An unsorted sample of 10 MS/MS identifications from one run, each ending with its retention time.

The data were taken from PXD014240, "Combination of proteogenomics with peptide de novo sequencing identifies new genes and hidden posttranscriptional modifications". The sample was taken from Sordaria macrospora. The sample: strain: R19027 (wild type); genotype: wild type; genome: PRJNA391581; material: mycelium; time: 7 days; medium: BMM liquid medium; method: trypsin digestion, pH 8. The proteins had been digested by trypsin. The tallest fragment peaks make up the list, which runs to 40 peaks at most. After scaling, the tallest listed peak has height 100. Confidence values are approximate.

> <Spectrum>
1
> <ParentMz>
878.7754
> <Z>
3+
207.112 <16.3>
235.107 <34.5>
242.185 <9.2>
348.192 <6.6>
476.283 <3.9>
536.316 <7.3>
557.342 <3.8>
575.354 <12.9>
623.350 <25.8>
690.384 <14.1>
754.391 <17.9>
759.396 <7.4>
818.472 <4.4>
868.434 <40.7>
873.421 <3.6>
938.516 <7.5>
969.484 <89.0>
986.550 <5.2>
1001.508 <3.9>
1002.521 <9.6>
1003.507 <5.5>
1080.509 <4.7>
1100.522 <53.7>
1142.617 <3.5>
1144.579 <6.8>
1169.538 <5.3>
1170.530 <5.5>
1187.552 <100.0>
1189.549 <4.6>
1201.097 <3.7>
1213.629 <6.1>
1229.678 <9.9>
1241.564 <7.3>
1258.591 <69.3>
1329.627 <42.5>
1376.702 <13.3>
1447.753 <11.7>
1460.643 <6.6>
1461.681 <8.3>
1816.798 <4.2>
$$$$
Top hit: YALKVDKPASTMAASMTNMSTFLR
Probability: 99%
Runners-up: none
Annotated peaks:
* 536.316 = y(4)
* 623.350 = y(5) +S
* 754.391 = y(6) +M
* 868.434 = y(7) +N
* 969.484 = y(8) +T
* 1100.522 = y(9) +M
* 1187.552 = y(10) +S
* 1258.591 = y(11) +A
* 1329.627 = y(12) +A
* 235.107 = b(2) +YA
* 348.192 = b(3) +L
* 476.283 = b(4) +K
* 575.354 = b(5) +V
* 690.384 = b(6) +D
* 818.472 = b(7) +K
* 1447.753 = b(14)
* 1169.538 = y(10)-H2O
* 1170.530 = y(10)-NH3
* 1241.564 = y(11)-NH3
* 557.342 = b(5)-H2O
* 207.112 = a(2)
* 242.185 = int LK
Retention time: 63.8 min

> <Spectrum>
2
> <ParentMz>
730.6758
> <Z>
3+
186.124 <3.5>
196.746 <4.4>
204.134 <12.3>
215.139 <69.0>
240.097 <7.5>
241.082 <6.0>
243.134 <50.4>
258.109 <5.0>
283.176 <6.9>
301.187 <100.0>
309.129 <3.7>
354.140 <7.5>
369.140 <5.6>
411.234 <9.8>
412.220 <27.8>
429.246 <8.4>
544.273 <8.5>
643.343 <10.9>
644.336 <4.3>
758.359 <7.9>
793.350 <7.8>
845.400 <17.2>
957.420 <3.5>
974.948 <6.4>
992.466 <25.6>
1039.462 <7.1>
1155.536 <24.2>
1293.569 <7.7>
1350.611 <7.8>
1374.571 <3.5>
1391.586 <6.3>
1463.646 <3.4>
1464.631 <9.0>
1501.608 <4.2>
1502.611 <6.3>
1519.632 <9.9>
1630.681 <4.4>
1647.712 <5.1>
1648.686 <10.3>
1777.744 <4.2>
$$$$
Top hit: IEEQNLNGHYFSDVDQPGK
Probability: 99%
Runners-up: none
Annotated peaks:
* 204.134 = y(2) +GK
* 301.187 = y(3) +P
* 429.246 = y(4) +Q
* 544.273 = y(5) +D
* 643.343 = y(6) +V
* 758.359 = y(7) +D
* 845.400 = y(8) +S
* 992.466 = y(9) +F
* 1155.536 = y(10) +Y
* 1463.646 = y(13) +NGH
* 243.134 = b(2) +IE
* 186.124 = y(2)-H2O
* 283.176 = y(3)-H2O
* 411.234 = y(4)-H2O
* 412.220 = y(4)-NH3
* 215.139 = a(2)
* 240.097 = int EQ-H2O
* 258.109 = int EQ
* 309.129 = int NGH
Retention time: 39.5 min

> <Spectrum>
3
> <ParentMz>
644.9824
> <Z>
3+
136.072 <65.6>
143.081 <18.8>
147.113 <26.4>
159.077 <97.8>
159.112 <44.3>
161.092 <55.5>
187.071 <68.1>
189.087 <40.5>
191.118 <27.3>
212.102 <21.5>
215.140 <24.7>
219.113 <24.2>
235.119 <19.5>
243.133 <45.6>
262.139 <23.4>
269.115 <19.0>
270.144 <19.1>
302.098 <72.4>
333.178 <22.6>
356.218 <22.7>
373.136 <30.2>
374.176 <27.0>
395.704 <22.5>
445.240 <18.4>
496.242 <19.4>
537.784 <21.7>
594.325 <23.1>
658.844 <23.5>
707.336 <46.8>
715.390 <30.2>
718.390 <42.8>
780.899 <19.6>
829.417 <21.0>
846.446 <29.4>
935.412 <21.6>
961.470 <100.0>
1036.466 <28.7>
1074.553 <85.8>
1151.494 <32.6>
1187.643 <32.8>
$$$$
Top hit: DADAMLEIIDQGNSKGGAK
Probability: 99%
Runners-up: none
Annotated peaks:
* 147.113 = y(1) +K
* 718.390 = y(8)
* 846.446 = y(9) +Q
* 961.470 = y(10) +D
* 1074.553 = y(11) +I
* 537.784 = y(11)^2
* 1187.643 = y(12) +I
* 594.325 = y(12)^2
* 658.844 = y(13)^2 +E
* 715.390 = y(14)^2 +L
* 780.899 = y(15)^2 +M
* 187.071 = b(2) +DA
* 302.098 = b(3) +D
* 373.136 = b(4) +A
* 829.417 = y(9)-NH3
* 159.077 = a(2)
* 215.140 = int LE-CO
* 243.133 = int LE
* 356.218 = int LEI
* 374.176 = int MLE
Retention time: 58.3 min

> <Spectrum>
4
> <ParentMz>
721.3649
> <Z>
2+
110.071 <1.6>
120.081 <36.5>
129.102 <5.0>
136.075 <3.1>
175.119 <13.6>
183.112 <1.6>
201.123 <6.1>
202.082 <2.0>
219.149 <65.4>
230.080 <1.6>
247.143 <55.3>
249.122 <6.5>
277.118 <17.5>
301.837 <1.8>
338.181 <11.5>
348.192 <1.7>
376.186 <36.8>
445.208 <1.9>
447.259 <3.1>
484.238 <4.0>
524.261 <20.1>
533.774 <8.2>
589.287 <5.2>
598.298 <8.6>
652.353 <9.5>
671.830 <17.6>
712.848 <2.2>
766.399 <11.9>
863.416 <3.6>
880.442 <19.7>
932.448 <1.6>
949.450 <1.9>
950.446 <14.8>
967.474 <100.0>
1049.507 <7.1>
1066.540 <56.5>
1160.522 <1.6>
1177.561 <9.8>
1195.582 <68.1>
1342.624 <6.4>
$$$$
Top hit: VFEVSNNKWYR
Probability: 99%
Runners-up: none
Annotated peaks:
* 175.119 = y(1) +R
* 338.181 = y(2) +Y
* 524.261 = y(3) +W
* 652.353 = y(4) +K
* 766.399 = y(5) +N
* 880.442 = y(6) +N
* 967.474 = y(7) +S
* 484.238 = y(7)^2
* 1066.540 = y(8) +V
* 533.774 = y(8)^2
* 1195.582 = y(9) +E
* 598.298 = y(9)^2
* 671.830 = y(10)^2 +F
* 247.143 = b(2) +VF
* 376.186 = b(3) +E
* 863.416 = y(6)-NH3
* 950.446 = y(7)-NH3
* 1049.507 = y(8)-NH3
* 589.287 = y(9)-H2O^2
* 219.149 = a(2)
* 348.192 = a(3)
* 712.848 = precursor-NH3^2
* 202.082 = int SN
* 249.122 = int FE-CO
* 277.118 = int FE
* 120.081 = imm(F)
* 136.075 = imm(Y)
Retention time: 34.8 min

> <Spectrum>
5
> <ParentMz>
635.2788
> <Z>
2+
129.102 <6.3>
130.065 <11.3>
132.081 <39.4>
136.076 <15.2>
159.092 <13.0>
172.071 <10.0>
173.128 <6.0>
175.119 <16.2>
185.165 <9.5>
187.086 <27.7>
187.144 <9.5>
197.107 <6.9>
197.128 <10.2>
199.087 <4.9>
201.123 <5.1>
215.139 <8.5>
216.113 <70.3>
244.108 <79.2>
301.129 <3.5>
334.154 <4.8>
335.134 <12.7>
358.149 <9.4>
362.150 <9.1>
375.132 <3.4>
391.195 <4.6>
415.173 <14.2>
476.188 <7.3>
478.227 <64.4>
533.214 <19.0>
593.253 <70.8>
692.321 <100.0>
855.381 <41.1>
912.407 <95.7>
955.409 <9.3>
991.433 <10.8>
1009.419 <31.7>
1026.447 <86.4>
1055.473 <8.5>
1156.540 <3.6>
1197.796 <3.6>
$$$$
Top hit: GWNGYVDSSER
Probability: 99%
Runners-up: none
Annotated peaks:
* 175.119 = y(1) +R
* 391.195 = y(3) +SE
* 478.227 = y(4) +S
* 593.253 = y(5) +D
* 692.321 = y(6) +V
* 855.381 = y(7) +Y
* 912.407 = y(8) +G
* 1026.447 = y(9) +N
* 244.108 = b(2) +GW
* 358.149 = b(3) +N
* 415.173 = b(4) +G
* 1009.419 = y(9)-NH3
* 216.113 = a(2)
* 172.071 = int NG
* 301.129 = int WN
* 335.134 = int NGY
* 136.076 = imm(Y)
* 159.092 = imm(W)
Retention time: 28.0 min

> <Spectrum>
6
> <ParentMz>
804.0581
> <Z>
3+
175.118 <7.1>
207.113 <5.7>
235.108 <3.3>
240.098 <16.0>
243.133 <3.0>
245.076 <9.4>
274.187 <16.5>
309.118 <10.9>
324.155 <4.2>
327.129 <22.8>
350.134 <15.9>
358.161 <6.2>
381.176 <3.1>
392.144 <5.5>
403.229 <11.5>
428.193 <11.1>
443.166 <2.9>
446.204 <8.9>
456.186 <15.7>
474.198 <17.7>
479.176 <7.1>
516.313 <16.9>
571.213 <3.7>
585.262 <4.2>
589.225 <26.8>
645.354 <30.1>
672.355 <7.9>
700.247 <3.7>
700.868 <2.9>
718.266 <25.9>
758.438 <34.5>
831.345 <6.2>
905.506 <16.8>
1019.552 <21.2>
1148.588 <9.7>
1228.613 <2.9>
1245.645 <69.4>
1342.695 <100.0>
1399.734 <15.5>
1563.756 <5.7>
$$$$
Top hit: QQSFDEIYGPPENFLEIEVR
Probability: 99%
Runners-up: none
Annotated peaks:
* 175.118 = y(1) +R
* 274.187 = y(2) +V
* 403.229 = y(3) +E
* 516.313 = y(4) +I
* 645.354 = y(5) +E
* 758.438 = y(6) +L
* 905.506 = y(7) +F
* 1019.552 = y(8) +N
* 1148.588 = y(9) +E
* 1245.645 = y(10) +P
* 1342.695 = y(11) +P
* 1228.613 = y(10)-NH3
* 240.098 = b(2)-NH3
* 327.129 = b(3)-NH3
* 474.198 = b(4)-NH3
* 589.225 = b(5)-NH3
* 718.266 = b(6)-NH3
* 831.345 = b(7)-NH3
* 207.113 = int SF-CO
* 235.108 = int SF
* 243.133 = int EI
* 245.076 = int DE
* 324.155 = int PPE
* 350.134 = int SFD
* 358.161 = int DEI
* 381.176 = int GPPE
* 392.144 = int FDE
* 479.176 = int SFDE
* 585.262 = int PPENF
Retention time: 110.1 min

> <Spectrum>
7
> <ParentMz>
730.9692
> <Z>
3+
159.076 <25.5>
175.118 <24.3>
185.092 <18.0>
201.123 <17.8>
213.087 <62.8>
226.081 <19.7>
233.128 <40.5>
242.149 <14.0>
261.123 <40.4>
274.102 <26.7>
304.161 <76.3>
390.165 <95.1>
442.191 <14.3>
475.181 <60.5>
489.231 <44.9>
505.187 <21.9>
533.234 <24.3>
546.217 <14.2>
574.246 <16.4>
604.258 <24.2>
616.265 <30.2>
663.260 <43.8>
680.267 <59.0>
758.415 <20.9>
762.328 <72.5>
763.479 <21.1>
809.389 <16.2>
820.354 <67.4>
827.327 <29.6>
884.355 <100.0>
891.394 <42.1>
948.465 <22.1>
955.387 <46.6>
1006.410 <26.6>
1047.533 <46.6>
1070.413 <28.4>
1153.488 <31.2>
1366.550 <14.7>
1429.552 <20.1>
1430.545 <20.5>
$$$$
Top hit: SADPYEVPDFDAGFM[Oxidation]NDER
Probability: 99%
Runners-up: none
Annotated peaks:
* 175.118 = y(1) +R
* 304.161 = y(2) +E
* 533.234 = y(4) +ND
* 680.267 = y(5) +M[Oxidation]
* 827.327 = y(6) +F
* 884.355 = y(7) +G
* 955.387 = y(8) +A
* 1070.413 = y(9) +D
* 1429.552 = y(12) +PDF
* 159.076 = b(2) +SA
* 274.102 = b(3) +D
* 663.260 = b(6) +PYE
* 762.328 = b(7) +V
* 616.265 = y(5)-CH4SO
* 820.354 = y(7)-CH4SO
* 891.394 = y(8)-CH4SO
* 1153.488 = y(10)-CH4SO
* 185.092 = int DP-CO
* 213.087 = int DP
* 233.128 = int PY-CO
* 261.123 = int PY
* 390.165 = int PYE
* 475.181 = int PDFD
* 489.231 = int PYEV
* 546.217 = int PDFDA
* 1430.545 = y(12) isotope
Retention time: 68.3 min

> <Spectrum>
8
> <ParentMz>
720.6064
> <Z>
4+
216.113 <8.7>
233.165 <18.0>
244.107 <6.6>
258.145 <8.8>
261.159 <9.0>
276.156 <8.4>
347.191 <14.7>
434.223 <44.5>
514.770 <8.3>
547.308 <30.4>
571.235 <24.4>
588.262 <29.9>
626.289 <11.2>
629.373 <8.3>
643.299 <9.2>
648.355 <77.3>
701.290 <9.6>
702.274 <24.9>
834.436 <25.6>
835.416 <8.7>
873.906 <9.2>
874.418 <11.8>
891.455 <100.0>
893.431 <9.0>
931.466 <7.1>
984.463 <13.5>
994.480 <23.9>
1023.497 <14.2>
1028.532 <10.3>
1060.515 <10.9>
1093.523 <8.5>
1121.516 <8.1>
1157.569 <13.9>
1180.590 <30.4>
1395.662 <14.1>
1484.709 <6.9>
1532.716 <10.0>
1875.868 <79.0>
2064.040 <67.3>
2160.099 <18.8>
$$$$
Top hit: KDTENMPPALLHHFDEIGWTLSAEK
Probability: 99%
Runners-up: none
Annotated peaks:
* 276.156 = y(2) +EK
* 347.191 = y(3) +A
* 434.223 = y(4) +S
* 547.308 = y(5) +L
* 648.355 = y(6) +T
* 834.436 = y(7) +W
* 891.455 = y(8) +G
* 1395.662 = y(12)
* 1532.716 = y(13) +H
* 835.416 = y(14)^2 +H
* 2064.040 = y(18)
* 588.262 = b(5)
* 984.463 = b(9)
* 1484.709 = b(13)
* 873.906 = b(15)^2 +FD
* 1875.868 = b(16) +E
* 1023.497 = b(18)^2 +IG
* 258.145 = y(2)-H2O
* 874.418 = y(8)-NH3
* 571.235 = b(5)-NH3
* 701.290 = b(6)-H2O
* 702.274 = b(6)-NH3
* 216.113 = int GW-CO
* 244.107 = int GW
* 629.373 = int PPALLH
Retention time: 67.2 min

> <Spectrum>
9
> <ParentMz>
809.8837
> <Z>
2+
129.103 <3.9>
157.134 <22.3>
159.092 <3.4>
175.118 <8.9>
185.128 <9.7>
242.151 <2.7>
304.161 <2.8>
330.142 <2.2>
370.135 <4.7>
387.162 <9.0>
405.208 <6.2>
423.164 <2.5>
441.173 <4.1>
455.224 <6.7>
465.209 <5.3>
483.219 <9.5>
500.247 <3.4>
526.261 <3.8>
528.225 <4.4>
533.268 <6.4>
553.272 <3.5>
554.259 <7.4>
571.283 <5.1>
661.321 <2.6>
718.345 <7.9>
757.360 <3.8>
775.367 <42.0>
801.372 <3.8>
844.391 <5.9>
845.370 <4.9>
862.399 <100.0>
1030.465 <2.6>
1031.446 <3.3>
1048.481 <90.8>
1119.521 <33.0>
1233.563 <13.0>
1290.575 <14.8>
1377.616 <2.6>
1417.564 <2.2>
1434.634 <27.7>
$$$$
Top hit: AIGSGNAWSGGQQTER
Probability: 99%
Runners-up: none
Annotated peaks:
* 175.118 = y(1) +R
* 304.161 = y(2) +E
* 405.208 = y(3) +T
* 533.268 = y(4) +Q
* 661.321 = y(5) +Q
* 718.345 = y(6) +G
* 775.367 = y(7) +G
* 862.399 = y(8) +S
* 1048.481 = y(9) +W
* 1119.521 = y(10) +A
* 1233.563 = y(11) +N
* 1290.575 = y(12) +G
* 1377.616 = y(13) +S
* 1434.634 = y(14) +G
* 185.128 = b(2) +AI
* 242.151 = b(3) +G
* 500.247 = b(6) +SGN
* 571.283 = b(7) +A
* 757.360 = b(8) +W
* 844.391 = b(9) +S
* 845.370 = y(8)-NH3
* 1030.465 = y(9)-H2O
* 1031.446 = y(9)-NH3
* 483.219 = b(6)-NH3
* 553.272 = b(7)-H2O
* 554.259 = b(7)-NH3
* 157.134 = a(2)
* 801.372 = precursor-NH3^2
* 330.142 = int SGNA
* 159.092 = imm(W)
Retention time: 21.8 min

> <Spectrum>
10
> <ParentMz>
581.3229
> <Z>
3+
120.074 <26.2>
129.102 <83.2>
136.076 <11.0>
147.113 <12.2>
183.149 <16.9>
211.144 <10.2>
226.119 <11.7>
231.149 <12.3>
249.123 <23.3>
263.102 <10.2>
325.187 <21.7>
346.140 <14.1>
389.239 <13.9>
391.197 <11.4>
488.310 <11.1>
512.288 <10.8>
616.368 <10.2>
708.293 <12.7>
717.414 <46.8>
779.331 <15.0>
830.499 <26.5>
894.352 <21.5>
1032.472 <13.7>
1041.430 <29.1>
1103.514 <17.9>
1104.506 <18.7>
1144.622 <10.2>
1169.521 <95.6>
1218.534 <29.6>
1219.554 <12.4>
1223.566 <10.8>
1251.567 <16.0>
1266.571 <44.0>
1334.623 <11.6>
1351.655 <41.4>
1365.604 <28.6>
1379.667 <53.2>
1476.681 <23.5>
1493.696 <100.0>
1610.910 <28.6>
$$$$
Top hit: MPQKLDAQLTQVLEK
Probability: 99%
Runners-up: none
Annotated peaks:
* 147.113 = y(1) +K
* 389.239 = y(3) +LE
* 488.310 = y(4) +V
* 616.368 = y(5) +Q
* 717.414 = y(6) +T
* 830.499 = y(7) +L
* 1144.622 = y(10) +DAQ
* 1610.910 = y(14)
* 129.102 = y(1)-H2O
Retention time: 52.1 min